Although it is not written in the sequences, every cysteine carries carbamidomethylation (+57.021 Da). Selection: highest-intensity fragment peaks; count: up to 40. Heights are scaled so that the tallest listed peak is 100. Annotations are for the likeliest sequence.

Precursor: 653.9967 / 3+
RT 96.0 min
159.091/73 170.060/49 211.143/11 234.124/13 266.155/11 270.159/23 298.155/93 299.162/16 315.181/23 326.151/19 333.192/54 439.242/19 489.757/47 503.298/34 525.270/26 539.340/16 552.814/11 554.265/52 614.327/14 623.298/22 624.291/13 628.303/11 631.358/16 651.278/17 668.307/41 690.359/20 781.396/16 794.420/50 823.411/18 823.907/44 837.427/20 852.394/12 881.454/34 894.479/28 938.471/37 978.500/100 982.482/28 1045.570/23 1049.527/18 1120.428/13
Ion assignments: y2 +WK (333.19) | y4 +GI (503.30) | y5 +Q (631.36) | y6 +Y (794.42) | y7 +S (881.45) | y8 +P (978.50) | y8²⁺ (489.76) | y14²⁺ (823.41) | b2 +WK (315.18) | b8 (982.48) | y5-NH3 (614.33) | b2-NH3 (298.16) | b5-NH3 (623.30) | internal PPM (326.15) | internal PPMID (554.27) | internal PPMIDN (668.31) | immonium W (159.09)
Peptide call: WKPPMIDNPSYQGIWK
How sure: 90%
Modifications: none
Molecular formula: C93H134N22O23S
Share of listed intensity explained: 61%
Backbone bonds with an ion: 7 of 15
Species: Homo sapiens
Order not fixed by the main ion series: W1-K2, P3-N8, G13-I14, W15-K16

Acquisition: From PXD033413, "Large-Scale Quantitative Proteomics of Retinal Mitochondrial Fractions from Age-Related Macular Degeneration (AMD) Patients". The biological material was derived from Homo sapiens. Conditions of this sample: material: retinal pigment epithelium, organelle-enriched fraction; clinical group: early AMD (Minnesota Grading System stage 2). Proteolysis was carried out with trypsin. Acquisition instrument: Orbitrap Fusion Lumos.